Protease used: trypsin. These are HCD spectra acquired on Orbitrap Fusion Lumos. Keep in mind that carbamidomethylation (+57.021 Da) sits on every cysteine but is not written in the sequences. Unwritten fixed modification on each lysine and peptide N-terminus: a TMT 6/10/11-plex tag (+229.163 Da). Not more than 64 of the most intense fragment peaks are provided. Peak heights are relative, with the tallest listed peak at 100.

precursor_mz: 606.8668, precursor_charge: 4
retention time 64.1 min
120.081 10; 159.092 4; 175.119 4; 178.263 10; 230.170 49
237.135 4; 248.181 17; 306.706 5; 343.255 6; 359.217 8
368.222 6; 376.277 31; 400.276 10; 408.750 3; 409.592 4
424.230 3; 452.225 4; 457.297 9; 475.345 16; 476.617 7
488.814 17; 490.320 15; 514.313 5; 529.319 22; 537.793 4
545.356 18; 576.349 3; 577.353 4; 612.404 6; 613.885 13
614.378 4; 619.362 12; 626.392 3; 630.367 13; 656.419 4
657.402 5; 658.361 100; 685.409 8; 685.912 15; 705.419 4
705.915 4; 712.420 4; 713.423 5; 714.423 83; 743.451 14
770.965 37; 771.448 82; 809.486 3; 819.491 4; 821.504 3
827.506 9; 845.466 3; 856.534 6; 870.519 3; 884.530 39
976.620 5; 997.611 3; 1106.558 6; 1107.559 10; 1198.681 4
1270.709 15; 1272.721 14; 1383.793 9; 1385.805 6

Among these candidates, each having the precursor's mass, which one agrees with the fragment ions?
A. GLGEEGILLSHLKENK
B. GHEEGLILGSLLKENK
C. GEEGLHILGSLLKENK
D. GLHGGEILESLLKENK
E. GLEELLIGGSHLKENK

Candidate E. Match counts for b and y ions: 13 for A, 7 for B, 7 for C, 8 for D and 23 for E.

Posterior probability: 0.99
Explained peaks: y1 376.277, y2 490.320, y3 619.362, y4 976.620, y4++ 488.814, y5++ 545.356, y6++ 613.885, y6+++ 409.592, y7++ 657.402, y8++ 685.912, y9++ 714.423, y9+++ 476.617, y10++ 770.965, y10+++ 514.313, y11++ 827.506, y15+++ 713.423, b2 400.276, b3 529.319, b4 658.361, b5 771.448, b6 884.530, b7 997.611, b10 1198.681, y9-H2O++ 705.419, y9-NH3++ 705.915, a4 630.367, a5 743.451, a6 856.534, intact tag 230.170